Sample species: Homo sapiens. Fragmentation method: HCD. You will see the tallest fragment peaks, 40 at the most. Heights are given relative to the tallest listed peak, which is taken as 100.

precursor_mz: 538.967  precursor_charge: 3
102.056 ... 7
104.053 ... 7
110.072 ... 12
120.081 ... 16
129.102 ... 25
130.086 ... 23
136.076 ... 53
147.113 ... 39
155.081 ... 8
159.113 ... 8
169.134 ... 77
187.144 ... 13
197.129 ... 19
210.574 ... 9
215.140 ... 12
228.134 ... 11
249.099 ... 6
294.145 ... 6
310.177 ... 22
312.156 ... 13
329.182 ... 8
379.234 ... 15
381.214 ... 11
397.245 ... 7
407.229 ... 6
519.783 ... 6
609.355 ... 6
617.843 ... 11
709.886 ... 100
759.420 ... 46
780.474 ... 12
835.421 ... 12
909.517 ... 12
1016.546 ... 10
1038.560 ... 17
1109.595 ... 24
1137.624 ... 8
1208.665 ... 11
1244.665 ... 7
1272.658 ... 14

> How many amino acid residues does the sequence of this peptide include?
Number of residues: 14.

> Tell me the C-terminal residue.
Lysine, symbol K.

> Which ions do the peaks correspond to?
y1 147.11, y2 310.18, y3 381.21, y7 835.42, y10²⁺ 609.36, y12²⁺ 709.89, y13²⁺ 759.42, b2 197.13, b7 780.47, b11²⁺ 617.84, y1-H2O 129.10, y1-NH3 130.09, a2 169.13, int. NL 228.13, imm E 102.06, imm Y 136.08

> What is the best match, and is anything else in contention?
PVSNLRLPVEEAYK
Probability correct: 0.99

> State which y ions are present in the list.
y1, y2, y3, y7, y10, y12 and y13.

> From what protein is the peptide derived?
Desmoplakin (DSP, P15924), residues 2304 to 2317.